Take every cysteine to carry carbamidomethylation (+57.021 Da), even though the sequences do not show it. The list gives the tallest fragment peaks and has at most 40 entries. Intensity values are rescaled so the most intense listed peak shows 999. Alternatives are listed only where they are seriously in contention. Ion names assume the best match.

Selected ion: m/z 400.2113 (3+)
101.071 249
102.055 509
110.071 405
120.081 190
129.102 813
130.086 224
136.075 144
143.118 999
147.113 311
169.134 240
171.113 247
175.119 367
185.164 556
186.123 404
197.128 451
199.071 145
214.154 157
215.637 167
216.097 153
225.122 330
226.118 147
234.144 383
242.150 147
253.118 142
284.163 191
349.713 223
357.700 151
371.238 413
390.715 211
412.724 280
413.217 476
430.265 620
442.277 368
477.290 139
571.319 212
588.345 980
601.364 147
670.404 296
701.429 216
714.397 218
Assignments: 147.113 y1+ +K, 234.144 y2+ +S, 430.265 y4+ +PV, 215.637 y4++, 284.163 y5++ +H, 714.397 y6+ +F, 357.700 y6++, 129.102 y1-H2O+, 130.086 y1-NH3+, 412.724 y7-H2O++, 413.217 y7-NH3++, 216.097 a2+, 101.071 immonium Q, 102.055 immonium E, 110.071 immonium H, 120.081 immonium F
Putative IDs:
1) NELQFHPVSK (high)
Modified residues: none; Formula: C54H83N15O16; Theoretical neutral mass: 1197.6142 Da; Bonds covered: 5 of 9; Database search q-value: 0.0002; Species: Marchantia polymorpha; Neutral mass: 1197.612 Da; Residues the ladder does not order: N1-Q4, P7-V8

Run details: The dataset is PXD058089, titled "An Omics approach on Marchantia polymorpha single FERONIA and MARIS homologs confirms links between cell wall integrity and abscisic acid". Organism of origin: Marchantia polymorpha. Protease: trypsin. Fragmentation by HCD; spectra measured on Q Exactive Plus.